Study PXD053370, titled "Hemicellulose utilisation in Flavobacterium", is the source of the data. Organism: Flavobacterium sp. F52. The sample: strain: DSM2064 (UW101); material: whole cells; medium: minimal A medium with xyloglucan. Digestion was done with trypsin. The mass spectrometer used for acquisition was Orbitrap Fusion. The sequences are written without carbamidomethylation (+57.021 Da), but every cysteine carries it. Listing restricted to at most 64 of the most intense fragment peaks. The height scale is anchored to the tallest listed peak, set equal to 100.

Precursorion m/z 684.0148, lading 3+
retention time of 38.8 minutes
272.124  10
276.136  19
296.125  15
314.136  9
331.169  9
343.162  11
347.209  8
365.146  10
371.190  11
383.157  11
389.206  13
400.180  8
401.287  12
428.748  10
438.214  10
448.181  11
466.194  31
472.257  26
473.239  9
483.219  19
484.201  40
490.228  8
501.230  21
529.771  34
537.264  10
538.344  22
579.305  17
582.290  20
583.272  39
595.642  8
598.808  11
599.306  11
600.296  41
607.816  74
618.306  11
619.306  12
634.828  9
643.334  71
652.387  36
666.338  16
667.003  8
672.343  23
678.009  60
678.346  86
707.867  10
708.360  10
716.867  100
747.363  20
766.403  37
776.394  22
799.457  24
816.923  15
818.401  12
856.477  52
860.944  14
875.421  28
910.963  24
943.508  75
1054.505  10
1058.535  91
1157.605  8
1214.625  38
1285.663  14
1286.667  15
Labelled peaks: {"401.287": "y3", "538.344": "y4", "652.387": "y5", "799.457": "y6", "856.477": "y7", "943.508": "y8", "472.257": "y8^2+", "1058.535": "y9", "529.771": "y9^2+", "1157.605": "y10", "579.305": "y10^2+", "1214.625": "y11", "607.816": "y11^2+", "1285.663": "y12", "643.334": "y12^2+", "716.867": "y13^2+", "766.403": "y14^2+", "816.923": "y15^2+", "910.963": "y17^2+", "618.306": "b6", "598.808": "y11-18^2+", "599.306": "y11-17^2+", "707.867": "y13-18^2+", "708.360": "y13-17^2+", "314.136": "b3-17", "400.180": "b4-18", "501.230": "b5-18", "600.296": "b6-18", "747.363": "b7-18", "818.401": "b8-18", "875.421": "b9-18", "678.009": "precursor-18^3+", "678.346": "precursor-17^3+", "272.124": "internal GVD", "276.136": "internal FAG", "343.162": "internal AGVD", "1286.667": "y12 iso1"}
Call: QTTSTVFAGVDSGFNHLIR
How sure: very strong, 99%
PTMs: none
Calculated mass: 2049.0280 Da
Mass error: -2.6 ppm
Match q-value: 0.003
Precursor neutral mass: 2049.023 Da